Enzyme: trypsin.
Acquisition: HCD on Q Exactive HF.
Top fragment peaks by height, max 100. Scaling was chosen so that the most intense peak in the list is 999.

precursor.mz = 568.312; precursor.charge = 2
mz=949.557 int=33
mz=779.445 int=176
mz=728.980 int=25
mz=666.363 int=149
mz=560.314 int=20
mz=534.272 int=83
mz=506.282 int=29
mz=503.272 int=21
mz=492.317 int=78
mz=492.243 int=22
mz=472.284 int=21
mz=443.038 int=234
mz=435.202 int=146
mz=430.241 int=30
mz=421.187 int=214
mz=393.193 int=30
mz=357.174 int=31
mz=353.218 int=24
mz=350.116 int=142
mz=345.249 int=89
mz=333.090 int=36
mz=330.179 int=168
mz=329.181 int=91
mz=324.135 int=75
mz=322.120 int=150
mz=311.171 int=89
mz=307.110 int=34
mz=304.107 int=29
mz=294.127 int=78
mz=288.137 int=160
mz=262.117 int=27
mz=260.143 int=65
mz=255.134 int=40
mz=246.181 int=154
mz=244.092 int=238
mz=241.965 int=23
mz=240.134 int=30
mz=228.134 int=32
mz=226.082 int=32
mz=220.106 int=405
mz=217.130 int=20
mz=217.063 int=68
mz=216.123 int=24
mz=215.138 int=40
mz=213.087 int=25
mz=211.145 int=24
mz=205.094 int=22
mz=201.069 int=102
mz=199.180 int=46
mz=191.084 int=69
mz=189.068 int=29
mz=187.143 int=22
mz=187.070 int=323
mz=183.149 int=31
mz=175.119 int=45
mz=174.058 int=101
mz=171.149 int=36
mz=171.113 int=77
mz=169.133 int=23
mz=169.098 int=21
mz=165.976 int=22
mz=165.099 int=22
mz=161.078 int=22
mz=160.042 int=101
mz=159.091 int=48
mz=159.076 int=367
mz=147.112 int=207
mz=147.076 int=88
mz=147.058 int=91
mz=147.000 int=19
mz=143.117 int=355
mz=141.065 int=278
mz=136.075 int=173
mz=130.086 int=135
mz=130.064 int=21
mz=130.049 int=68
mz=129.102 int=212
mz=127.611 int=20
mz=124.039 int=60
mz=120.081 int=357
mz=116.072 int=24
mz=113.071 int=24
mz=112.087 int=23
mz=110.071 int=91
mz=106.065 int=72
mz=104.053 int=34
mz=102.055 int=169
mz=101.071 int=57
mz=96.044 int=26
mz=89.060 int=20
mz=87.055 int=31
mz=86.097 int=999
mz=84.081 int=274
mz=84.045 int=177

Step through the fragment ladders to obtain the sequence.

Precursor neutral mass is 1134.609 Da (m/z 568.312, charge state 2+).

y series, read from the C-terminus, beginning at water plus a proton (19.018):
y1 147.112: +128.094 = K
y2 246.181: +99.069 = V
y3 345.249: +99.068 = V
y4 492.317: +147.068 = F
y(n) 666.363: +174.046 = tentatively S + S
y(n) 779.445: +113.082 = L/I
y(n) 949.557: +170.112 = tentatively A + V, or G + L/I, order unknown
What remains between the final y ion and the whole peptide (MH+)? 186.06 = tentatively W, or A + D, or E + G, order unknown

b ladder from the N-terminus, baseline proton = 1.007:
b(n) 187.070: +186.063 = tentatively W, or A + D, or E + G, order unknown
b(n) 244.092: +57.022 = G
b(n) 357.174: +113.082 = L/I

That gives [186.063]GLL[174.046]FVVK; these steps do not settle the rest. I and L are not distinguished.

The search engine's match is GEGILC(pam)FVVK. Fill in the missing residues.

Gap 186.063 -> GE (186.064)
Gap 174.046 -> C(pam) (174.046)
Peptide mass: 1134.611 Da (calculated).

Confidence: high, 90%
Labelled peaks: 86.097 (imm L/I), 159.076 (a2+), 120.081 (imm F), 187.070 (b2+), 84.081 (imm K-NH3), 244.092 (b3+), 421.187 (int C(pam)FV), 129.102 (y1-H2O+), 147.112 (y1+), 84.045 (imm E-H2O), 779.445 (y6+), 102.055 (imm E), 246.181 (y2+), 666.363 (y5+), 435.202 (int LC(pam)F), 130.086 (y1-NH3+), 329.181 (a4+), 345.249 (y3+), 534.272 (int LC(pam)FV), 492.317 (y4+), 949.557 (y8+), 226.082 (b3-H2O+), 357.174 (b4+)